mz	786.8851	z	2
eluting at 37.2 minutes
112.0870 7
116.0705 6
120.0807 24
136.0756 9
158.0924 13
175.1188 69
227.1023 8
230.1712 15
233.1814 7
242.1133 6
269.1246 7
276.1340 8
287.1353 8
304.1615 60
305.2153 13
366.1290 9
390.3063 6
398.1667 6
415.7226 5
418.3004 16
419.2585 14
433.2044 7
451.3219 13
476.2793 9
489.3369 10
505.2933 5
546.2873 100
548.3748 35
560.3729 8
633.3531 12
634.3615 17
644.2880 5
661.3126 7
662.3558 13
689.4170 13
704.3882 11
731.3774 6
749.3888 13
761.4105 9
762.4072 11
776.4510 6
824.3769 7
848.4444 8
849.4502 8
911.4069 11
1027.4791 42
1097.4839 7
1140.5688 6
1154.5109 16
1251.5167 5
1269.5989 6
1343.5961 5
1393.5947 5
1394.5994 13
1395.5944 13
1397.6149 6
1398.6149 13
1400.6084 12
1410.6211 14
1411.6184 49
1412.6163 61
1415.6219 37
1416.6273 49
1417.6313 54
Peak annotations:
- imm R-NH3, 112.0870
- imm Y, 136.0756
- y1-NH3, 158.0924
- y1, 175.1188
- y2-NH3, 287.1353
- y2, 304.1615
- cleaved tag, 305.2153
- internal SYD, 366.1290
- b1, 419.2585
- y3, 433.2044
- b2, 476.2793
- y4, 546.2873
- a3, 634.3615
- y5-NH3, 644.2880
- y5, 661.3126
- b3, 662.3558
- b4-H2O, 731.3774
- b4, 749.3888
- y6, 824.3769
- y7, 911.4069
- b6, 1027.4791
- y8, 1097.4839
- b7, 1140.5688
- y9, 1154.5109
- b8, 1269.5989
Top candidate: [TMTpro]-NGWSYDIEER
Probability: 0.99
Molecular formula: C63[13C]7H102N16[15N]2O23
Precursor mass error: +1.0 ppm
Explained intensity: 44%
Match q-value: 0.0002
Protein's organism: Homo sapiens
Residues whose order the peaks leave open: none

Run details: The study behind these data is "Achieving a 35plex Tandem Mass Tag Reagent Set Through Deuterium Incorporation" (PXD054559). The biological source of the sample is Homo sapiens. Conditions of this sample: material: cells. The peptides result from digestion with trypsin. The fragmentation method was HCD.